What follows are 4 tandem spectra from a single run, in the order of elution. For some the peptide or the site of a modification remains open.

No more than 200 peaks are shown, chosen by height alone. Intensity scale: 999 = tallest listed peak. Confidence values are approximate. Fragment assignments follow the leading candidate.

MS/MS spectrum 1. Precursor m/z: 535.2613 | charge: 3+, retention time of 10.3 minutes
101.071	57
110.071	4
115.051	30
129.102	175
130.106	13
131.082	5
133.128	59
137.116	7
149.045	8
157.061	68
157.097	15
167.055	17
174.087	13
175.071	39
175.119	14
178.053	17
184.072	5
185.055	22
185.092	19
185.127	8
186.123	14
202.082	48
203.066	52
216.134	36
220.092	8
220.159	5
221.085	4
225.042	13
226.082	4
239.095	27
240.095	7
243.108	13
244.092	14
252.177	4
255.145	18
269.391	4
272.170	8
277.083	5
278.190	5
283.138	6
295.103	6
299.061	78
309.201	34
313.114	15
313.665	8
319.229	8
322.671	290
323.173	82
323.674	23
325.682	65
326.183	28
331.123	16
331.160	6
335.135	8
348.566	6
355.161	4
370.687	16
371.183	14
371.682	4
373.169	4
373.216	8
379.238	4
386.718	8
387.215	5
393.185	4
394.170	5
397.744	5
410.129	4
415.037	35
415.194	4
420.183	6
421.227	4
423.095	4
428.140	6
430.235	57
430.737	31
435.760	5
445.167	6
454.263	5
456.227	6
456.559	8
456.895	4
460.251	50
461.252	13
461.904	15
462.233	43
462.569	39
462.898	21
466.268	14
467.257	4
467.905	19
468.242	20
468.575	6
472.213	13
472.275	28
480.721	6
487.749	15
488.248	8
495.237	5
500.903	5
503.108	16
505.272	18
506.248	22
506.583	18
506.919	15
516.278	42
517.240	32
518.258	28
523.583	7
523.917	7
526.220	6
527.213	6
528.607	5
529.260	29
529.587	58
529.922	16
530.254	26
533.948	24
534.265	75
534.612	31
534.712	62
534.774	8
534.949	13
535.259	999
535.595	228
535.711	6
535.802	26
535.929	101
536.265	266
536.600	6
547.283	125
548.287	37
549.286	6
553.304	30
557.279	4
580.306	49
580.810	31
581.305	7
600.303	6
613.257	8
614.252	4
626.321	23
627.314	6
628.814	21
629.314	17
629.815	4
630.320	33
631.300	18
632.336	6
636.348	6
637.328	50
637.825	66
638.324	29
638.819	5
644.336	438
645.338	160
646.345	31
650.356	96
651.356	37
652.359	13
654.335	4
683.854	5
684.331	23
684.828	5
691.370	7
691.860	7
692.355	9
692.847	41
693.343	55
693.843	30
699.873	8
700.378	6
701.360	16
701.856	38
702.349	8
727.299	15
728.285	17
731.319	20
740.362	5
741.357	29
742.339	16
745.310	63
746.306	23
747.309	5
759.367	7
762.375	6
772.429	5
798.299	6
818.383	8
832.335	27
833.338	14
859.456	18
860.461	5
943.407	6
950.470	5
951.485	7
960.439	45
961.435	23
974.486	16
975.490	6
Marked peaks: 175.119 y1 +R, 272.170 y2 +P, 373.216 y3 +T, 460.251 y4 +S, 547.283 y5 +S, 644.336 y6 +P, 322.671 y6++, 772.429 y7 +K, 386.718 y7++, 859.456 y8 +S, 430.235 y8++, 974.486 y9 +D, 487.749 y9++, 580.306 y11++ +GK, 637.328 y12++ +N, 701.360 y13++ +Q, 467.905 y13+++, 506.248 y14+++ +N(deam), 203.066 b2 +SN(deam), 331.123 b3 +Q, 445.167 b4 +N, 745.310 b7 +GKD, 832.335 b8 +S, 960.439 b9 +K, 480.721 b9++, 255.145 y2-NH3, 530.254 y5-NH3, 626.321 y6-H2O, 627.314 y6-NH3, 313.665 y6-H2O++, 421.227 y8-H2O++, 628.814 y12-NH3++, 692.355 y13-H2O++, 692.847 y13-NH3++, 185.055 b2-H2O, 313.114 b3-H2O, 428.140 b4-NH3, 613.257 b6-NH3, 727.299 b7-H2O, 728.285 b7-NH3, 943.407 b9-NH3, 472.213 b9-NH3++, 175.071 a2, 529.260 precursor-H2O+++, 529.587 precursor-NH3+++, 535.259 precursor+++, 157.097 internal-PS-CO, 185.092 internal-PS, 186.123 internal-GK, 216.134 internal-SK, 243.108 internal-QN, 244.092 internal-N(deam)Q, 331.160 internal-KDS, 373.169 internal-PSST, 415.194 internal-NGKD, 101.071 imm(Q), 323.173 y6++ 13C, 323.674 y6++ 13C2, 430.737 y8++ 13C, 461.252 y4 13C, 468.242 y13+++ 13C, 468.575 y13+++ 13C2, 488.248 y9++ 13C, 506.583 y14+++ 13C, 506.919 y14+++ 13C2, 529.922 precursor-NH3+++ 13C, 535.595 precursor+++ 13C, 535.929 precursor+++ 13C2, 548.287 y5 13C, 549.286 y5 13C2, 580.810 y11++ 13C, 629.314 y12-NH3++ 13C, 629.815 y12-NH3++ 13C2, 637.825 y12++ 13C, 638.324 y12++ 13C2, 645.338 y6 13C, 646.345 y6 13C2, 693.343 y13-NH3++ 13C, 693.843 y13-NH3++ 13C2, 833.338 b8 13C, 860.461 y8 13C, 961.435 b9 13C, 975.490 y9 13C
Putative peptide: SN(deam)QNGKDSKPSSTPR
ID confidence: tentative
Alternatives: SNQ(deam)NGKDSKPSSTPR [doubtful]; SNQN(deam)GKDSKPSSTPR [doubtful]
The peaks do not settle the modification site.

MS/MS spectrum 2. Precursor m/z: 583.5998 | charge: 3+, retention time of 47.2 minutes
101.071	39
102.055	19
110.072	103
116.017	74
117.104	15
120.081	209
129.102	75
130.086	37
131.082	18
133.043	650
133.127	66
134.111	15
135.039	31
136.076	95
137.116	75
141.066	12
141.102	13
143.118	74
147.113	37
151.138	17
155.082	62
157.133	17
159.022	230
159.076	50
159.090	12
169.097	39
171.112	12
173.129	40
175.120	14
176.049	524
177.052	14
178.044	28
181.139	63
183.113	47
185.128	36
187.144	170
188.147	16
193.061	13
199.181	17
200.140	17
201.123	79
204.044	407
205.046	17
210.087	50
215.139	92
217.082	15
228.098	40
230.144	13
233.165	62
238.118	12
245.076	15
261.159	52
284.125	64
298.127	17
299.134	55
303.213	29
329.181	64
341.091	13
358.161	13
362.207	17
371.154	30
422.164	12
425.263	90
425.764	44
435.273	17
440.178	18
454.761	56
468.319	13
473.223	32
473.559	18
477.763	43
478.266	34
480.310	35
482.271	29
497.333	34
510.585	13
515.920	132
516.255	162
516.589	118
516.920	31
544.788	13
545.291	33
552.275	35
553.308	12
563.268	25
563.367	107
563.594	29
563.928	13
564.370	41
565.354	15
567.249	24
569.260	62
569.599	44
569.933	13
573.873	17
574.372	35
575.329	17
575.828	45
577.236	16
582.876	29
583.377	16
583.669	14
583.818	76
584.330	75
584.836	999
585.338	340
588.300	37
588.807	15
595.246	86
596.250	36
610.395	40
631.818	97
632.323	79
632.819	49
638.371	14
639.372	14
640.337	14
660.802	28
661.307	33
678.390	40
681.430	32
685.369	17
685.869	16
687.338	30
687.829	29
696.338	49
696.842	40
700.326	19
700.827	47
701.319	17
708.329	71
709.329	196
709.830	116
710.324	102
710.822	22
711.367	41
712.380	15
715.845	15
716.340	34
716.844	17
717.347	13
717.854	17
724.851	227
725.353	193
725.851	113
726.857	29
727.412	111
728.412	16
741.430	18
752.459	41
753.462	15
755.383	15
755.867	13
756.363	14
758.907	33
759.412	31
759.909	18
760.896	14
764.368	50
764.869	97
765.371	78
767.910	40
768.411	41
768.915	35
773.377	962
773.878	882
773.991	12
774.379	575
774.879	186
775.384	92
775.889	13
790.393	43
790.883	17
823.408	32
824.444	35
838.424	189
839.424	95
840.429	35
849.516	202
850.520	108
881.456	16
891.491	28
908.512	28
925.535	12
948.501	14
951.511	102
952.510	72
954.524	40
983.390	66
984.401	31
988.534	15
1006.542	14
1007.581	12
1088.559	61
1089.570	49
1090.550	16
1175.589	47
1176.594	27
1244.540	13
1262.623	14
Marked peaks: 147.113 y1 +K, 303.213 y2 +R, 563.367 y4 +FI, 678.390 y5 +D, 838.424 y6 +C(cam), 951.511 y7 +I, 1088.559 y8 +H, 544.788 y8++, 1175.589 y9 +S, 588.300 y9++, 1262.623 y10 +S, 631.818 y10++, 696.338 y11++ +E, 724.851 y12++ +G, 773.377 y13++ +P, 515.920 y13+++, 204.044 b1 +(carb)-C(cam), 129.102 y1-H2O, 130.086 y1-NH3, 200.140 y3-NH3++, 687.338 y11-H2O++, 687.829 y11-NH3++, 715.845 y12-H2O++, 716.340 y12-NH3++, 764.368 y13-H2O++, 764.869 y13-NH3++, 176.049 a1, 155.082 internal-PG, 217.082 internal-ES, 233.165 internal-FI-CO, 261.159 internal-FI, 284.125 internal-PGE, 371.154 internal-PGES, 595.246 internal-PGESSH, 102.055 imm(E), 110.072 imm(H), 120.081 imm(F), 133.043 imm(C(cam)), 177.052 a1 13C, 205.046 b1 13C, 516.255 y13+++ 13C, 516.589 y13+++ 13C2, 516.920 y13+++ 13C3, 564.370 y4 13C, 588.807 y9++ 13C, 596.250 internal-PGESSH 13C, 632.323 y10++ 13C, 632.819 y10++ 13C2, 696.842 y11++ 13C, 716.844 y12-NH3++ 13C, 717.347 y12-NH3++ 13C2, 717.854 y12-NH3++ 13C3, 725.353 y12++ 13C, 725.851 y12++ 13C2, 765.371 y13-NH3++ 13C, 773.878 y13++ 13C, 774.379 y13++ 13C2, 774.879 y13++ 13C3, 839.424 y6 13C, 840.429 y6 13C2, 952.510 y7 13C, 1089.570 y8 13C, 1176.594 y9 13C
Putative peptide: (carb)-C(cam)PGESSHIC(cam)DFIRK
ID confidence: confident
Molecular formula: C72H113N23O24S2
Precursor mass error: +0.3 ppm
Explained intensity: 54%
Order not fixed by the main ion series: F11-I12

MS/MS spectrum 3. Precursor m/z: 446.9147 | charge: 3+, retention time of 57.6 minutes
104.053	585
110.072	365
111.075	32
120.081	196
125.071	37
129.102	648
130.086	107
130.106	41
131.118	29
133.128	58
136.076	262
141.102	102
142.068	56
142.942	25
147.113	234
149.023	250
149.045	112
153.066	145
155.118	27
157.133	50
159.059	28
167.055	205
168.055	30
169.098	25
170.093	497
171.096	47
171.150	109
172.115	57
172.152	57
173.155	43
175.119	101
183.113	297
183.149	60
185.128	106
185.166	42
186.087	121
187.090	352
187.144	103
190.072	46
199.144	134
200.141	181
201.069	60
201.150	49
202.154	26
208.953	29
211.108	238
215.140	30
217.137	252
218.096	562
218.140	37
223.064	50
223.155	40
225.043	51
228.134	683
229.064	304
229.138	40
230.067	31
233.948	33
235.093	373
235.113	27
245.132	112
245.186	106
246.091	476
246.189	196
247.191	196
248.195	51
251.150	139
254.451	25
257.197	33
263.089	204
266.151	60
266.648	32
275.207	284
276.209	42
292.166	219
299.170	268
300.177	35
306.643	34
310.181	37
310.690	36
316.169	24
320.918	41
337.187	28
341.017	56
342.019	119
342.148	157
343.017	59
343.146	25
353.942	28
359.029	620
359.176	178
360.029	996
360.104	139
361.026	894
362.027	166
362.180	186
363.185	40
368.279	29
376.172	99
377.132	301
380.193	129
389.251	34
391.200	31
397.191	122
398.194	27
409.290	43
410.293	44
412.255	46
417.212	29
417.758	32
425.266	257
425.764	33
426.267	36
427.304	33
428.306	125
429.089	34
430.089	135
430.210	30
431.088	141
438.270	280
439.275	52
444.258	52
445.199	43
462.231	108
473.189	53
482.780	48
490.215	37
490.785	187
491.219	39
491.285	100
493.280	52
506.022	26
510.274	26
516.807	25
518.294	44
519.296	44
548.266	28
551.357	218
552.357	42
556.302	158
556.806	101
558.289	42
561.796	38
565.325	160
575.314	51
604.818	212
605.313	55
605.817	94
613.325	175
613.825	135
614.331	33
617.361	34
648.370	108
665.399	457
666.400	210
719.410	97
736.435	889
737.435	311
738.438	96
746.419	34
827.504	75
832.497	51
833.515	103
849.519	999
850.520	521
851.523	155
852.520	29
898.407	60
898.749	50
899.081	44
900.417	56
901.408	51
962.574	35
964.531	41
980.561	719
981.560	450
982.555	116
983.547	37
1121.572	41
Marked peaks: 147.113 y1 +K, 275.207 y2 +K, 438.270 y3 +Y, 551.357 y4 +L, 665.399 y5 +N, 736.435 y6 +A, 849.519 y7 +L, 425.266 y7++, 980.561 y8 +M, 490.785 y8++, 556.302 y9++ +M, 613.325 y10++ +N, 228.134 b2 +IN, 359.176 b3 +M, 490.215 b4 +M, 129.102 y1-H2O, 130.086 y1-NH3, 257.197 y2-H2O, 648.370 y5-NH3, 719.410 y6-NH3, 832.497 y7-NH3, 604.818 y10-NH3++, 211.108 b2-NH3, 342.148 b3-NH3, 473.189 b4-NH3, 200.141 a2, 299.170 internal-LAN, 316.169 internal-MLA, 376.172 internal-MML, 377.132 internal-NMM, 391.200 internal-NLY, 412.255 internal-LANL, 430.210 internal-MLAN, 519.296 internal-NLYK, 104.053 imm(M), 136.076 imm(Y), 130.106 y1-H2O 13C, 229.138 b2 13C, 276.209 y2 13C, 300.177 internal-LAN 13C, 425.764 y7++ 13C, 426.267 y7++ 13C2, 439.275 y3 13C, 491.285 y8++ 13C, 552.357 y4 13C, 556.806 y9++ 13C, 613.825 y10++ 13C, 614.331 y10++ 13C2, 666.400 y5 13C, 737.435 y6 13C, 738.438 y6 13C2, 850.520 y7 13C, 851.523 y7 13C2, 852.520 y7 13C3, 981.560 y8 13C, 982.555 y8 13C2
Putative peptide: INMMLANLYKK
ID confidence: confident
Molecular formula: C60H103N15O15S2
Precursor mass error: +1.7 ppm
Explained intensity: 46%
Order not fixed by the main ion series: none

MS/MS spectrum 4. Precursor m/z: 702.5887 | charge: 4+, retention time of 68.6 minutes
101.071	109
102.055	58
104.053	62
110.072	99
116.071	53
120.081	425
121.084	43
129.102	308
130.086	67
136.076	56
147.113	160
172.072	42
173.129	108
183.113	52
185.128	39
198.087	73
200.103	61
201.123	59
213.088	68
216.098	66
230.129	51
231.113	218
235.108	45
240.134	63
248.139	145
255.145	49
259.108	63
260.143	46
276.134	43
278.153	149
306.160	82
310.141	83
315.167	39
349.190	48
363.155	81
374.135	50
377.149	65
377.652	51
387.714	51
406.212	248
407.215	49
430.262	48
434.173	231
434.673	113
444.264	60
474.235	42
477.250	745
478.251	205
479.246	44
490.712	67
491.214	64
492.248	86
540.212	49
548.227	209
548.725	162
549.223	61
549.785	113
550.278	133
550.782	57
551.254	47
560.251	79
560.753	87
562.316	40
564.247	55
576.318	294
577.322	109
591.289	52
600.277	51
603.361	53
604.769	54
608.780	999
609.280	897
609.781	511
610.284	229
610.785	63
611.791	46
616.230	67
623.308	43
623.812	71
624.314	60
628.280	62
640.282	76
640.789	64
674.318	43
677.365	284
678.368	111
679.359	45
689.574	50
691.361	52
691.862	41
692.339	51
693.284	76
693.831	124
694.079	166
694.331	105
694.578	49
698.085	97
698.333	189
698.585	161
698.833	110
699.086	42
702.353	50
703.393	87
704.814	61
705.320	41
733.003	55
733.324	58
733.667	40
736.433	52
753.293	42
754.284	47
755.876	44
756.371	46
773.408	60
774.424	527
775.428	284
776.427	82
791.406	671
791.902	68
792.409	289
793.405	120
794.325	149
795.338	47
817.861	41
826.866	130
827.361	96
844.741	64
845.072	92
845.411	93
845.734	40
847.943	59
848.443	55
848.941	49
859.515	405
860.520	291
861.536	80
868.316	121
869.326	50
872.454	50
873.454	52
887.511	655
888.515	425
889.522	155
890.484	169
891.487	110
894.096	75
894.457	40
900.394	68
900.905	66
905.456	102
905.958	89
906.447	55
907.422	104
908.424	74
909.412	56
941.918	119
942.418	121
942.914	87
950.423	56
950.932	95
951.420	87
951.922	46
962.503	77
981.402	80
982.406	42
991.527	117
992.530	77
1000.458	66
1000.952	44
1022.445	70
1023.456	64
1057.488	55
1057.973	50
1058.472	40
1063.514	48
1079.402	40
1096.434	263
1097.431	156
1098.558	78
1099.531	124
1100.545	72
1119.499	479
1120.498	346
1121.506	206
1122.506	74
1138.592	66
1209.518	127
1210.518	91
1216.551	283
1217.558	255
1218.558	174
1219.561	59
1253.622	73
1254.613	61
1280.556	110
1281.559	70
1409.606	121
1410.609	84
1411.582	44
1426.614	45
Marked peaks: 147.113 y1 +K, 278.153 y2 +M, 349.190 y3 +A, 406.212 y4 +G, 477.250 y5 +A, 576.318 y6 +V, 677.365 y7 +T, 791.406 y8 +N, 890.484 y9 +V, 991.527 y10 +T, 1138.592 y11 +F, 1253.622 y12 +D, 691.361 y13++ +K, 755.876 y14++ +E, 847.943 y16++ +LA, 905.456 y17++ +D, 844.741 y23+++, 276.134 b2 +QF, 1426.614 b12, 129.102 y1-H2O, 130.086 y1-NH3, 260.143 y2-H2O, 873.454 y9-NH3, 259.108 b2-NH3, 374.135 b3-NH3, 616.230 b5-H2O, 753.293 b6-H2O, 754.284 b6-NH3, 377.149 b6-H2O++, 868.316 b7-NH3, 434.173 b7-H2O++, 981.402 b8-NH3, 490.712 b8-H2O++, 1096.434 b9-NH3, 548.227 b9-H2O++, 1209.518 b10-NH3, 604.769 b10-H2O++, 1280.556 b11-NH3, 1409.606 b12-NH3, 704.814 b12-H2O++, 826.866 b14-NH3++, 900.394 b15-NH3++, 950.423 b16-H2O++, 1000.458 b17-NH3++, 101.071 a1, 248.139 a2, 698.085 precursor-H2O++++, 698.333 precursor-NH3++++, 173.129 internal-TV-CO, 183.113 internal-TV-H2O, 185.128 internal-LA, 198.087 internal-NT-H2O, 200.103 internal-AGA, 201.123 internal-TV, 216.098 internal-NT, 315.167 internal-TVN, 492.248 internal-KDFT, 102.055 imm(E), 104.053 imm(M), 110.072 imm(H), 120.081 imm(F), 121.084 imm(F) 13C, 377.652 b6-H2O++ 13C, 407.215 y4 13C, 434.673 b7-H2O++ 13C, 478.251 y5 13C, 491.214 b8-H2O++ 13C, 548.725 b9-H2O++ 13C, 549.223 b9-H2O++ 13C2, 577.322 y6 13C, 678.368 y7 13C, 691.862 y13++ 13C, 698.585 precursor-NH3++++ 13C, 698.833 precursor-NH3++++ 13C2, 699.086 precursor-NH3++++ 13C3, 705.320 b12-H2O++ 13C, 756.371 y14++ 13C, 792.409 y8 13C, 827.361 b14-NH3++ 13C, 845.072 y23+++ 13C, 845.411 y23+++ 13C2, 848.443 y16++ 13C, 848.941 y16++ 13C2, 869.326 b7-NH3 13C, 891.487 y9 13C, 905.958 y17++ 13C, 950.932 b16-H2O++ 13C, 982.406 b8-NH3 13C, 992.530 y10 13C, 1000.952 b17-NH3++ 13C, 1097.431 b9-NH3 13C, 1210.518 b10-NH3 13C, 1281.559 b11-NH3 13C, 1410.609 b12-NH3 13C
Putative peptide: QFDQDHNLDLAEKDFTVNTVAGAMK
ID confidence: confident
Molecular formula: C121H187N33O42S
Precursor mass error: +0.9 ppm
Explained intensity: 45%
Order not fixed by the main ion series: Q1-F2, D3-L8, L10-A11
Likely also present: SRLFVGNLPPDITEEEMR (3+, m/z 701.69): 306.160 y2, 564.247 y4, 603.361 b5, 693.284 y5, 774.424 b7, 887.511 b8, 907.422 y7, 1022.445 y8, 1119.499 y9, 1216.551 y10

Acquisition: Sample origin: Homo sapiens. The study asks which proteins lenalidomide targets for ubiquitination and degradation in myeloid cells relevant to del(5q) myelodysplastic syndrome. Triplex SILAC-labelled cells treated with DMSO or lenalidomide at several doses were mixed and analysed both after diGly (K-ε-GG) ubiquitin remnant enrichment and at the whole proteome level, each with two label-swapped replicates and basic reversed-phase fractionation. Protease: trypsin. The experiment used HCD for fragmentation.